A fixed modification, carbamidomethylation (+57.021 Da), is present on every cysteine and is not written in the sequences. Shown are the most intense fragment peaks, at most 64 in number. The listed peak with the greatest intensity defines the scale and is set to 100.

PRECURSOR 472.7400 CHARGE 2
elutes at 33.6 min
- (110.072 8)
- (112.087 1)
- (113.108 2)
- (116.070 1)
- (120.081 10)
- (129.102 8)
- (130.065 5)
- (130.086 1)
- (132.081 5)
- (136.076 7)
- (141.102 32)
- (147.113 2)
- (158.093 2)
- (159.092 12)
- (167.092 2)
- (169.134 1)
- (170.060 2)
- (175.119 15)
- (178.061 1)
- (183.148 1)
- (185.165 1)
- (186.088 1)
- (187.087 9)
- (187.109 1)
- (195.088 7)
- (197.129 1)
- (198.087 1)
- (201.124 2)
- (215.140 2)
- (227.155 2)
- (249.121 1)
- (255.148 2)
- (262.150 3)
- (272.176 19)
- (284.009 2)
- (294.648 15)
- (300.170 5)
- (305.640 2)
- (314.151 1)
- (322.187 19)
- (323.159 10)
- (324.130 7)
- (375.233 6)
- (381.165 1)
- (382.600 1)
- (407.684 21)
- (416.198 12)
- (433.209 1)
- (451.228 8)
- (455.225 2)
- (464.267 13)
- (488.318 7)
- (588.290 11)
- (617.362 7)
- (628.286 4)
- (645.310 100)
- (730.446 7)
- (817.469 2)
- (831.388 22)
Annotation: y1 +R at 175.119 | y2 +F at 322.187 | y3 +E at 451.228 | y4 +H at 588.290 | y4++ at 294.648 | y5 +G at 645.310 | y5++ at 323.159 | y6 +W at 831.388 | y6++ at 416.198 | b2 +LW at 300.170 | y1-NH3 at 158.093 | y5-NH3 at 628.286 | y5-H2O++ at 314.151 | y6-NH3++ at 407.684 | a2 at 272.176 | internal-GH-CO at 167.092 | internal-GH at 195.088 | internal-GHE at 324.130 | internal-WGH at 381.165 | Imm-H at 110.072 | Imm-R-NH3 at 112.087 | Imm-F at 120.081 | Imm-W at 159.092
Candidate: LWGHEFR (confidence 99%)
Calculated mass: 943.4664 Da; Precursor error: -1.0 ppm; Taxon: Homo sapiens; Order not fixed by the main ion series: none

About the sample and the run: The sample comes from Homo sapiens. Fragmented by HCD.